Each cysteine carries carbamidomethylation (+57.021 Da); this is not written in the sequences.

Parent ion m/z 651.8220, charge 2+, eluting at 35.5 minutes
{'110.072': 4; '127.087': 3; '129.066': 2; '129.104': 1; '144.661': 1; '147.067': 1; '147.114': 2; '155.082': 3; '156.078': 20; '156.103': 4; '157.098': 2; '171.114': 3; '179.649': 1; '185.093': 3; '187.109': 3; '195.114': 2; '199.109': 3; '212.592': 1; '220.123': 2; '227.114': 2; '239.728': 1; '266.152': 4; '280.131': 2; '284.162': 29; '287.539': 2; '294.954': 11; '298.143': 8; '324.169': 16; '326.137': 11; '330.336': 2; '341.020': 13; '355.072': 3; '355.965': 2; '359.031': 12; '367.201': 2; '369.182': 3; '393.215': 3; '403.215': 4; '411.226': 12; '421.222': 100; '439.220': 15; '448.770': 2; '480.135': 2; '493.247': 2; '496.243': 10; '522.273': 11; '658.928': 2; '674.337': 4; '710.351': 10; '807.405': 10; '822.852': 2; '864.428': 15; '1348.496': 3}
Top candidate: [Gln->pyro-Glu]-QDVLGPSTTPPAH [near certain]
Modifications: cyclisation to pyroglutamate on the N-terminus | Formula: C57H87N15O20 | Calculated mass: 1301.6252 Da | Protein's organism: Homo sapiens | Precursor neutral mass: 1301.629 Da | Order taken from the database: Q1-V3, S7-T8
What each peak is: imm. H = 110.072 | int GP-CO = 127.087 | int GP = 155.082 | y1 = 156.078 | int PS-CO = 157.098 | int LG = 171.114 | int PS = 185.093 | int PP = 195.114 | int TP = 199.109 | y2 = 227.114 | int PPA = 266.152 | a3 = 298.143 | y3 = 324.169 | b3 = 326.137 | int TPPA = 367.201 | a4 = 411.226 | y4 = 421.222 | b4 = 439.220 | b5 = 496.243 | y5 = 522.273 | y7 = 710.351 | y8 = 807.405 | y9 = 864.428

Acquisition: Organism of origin: Homo sapiens. Dissociation method: HCD.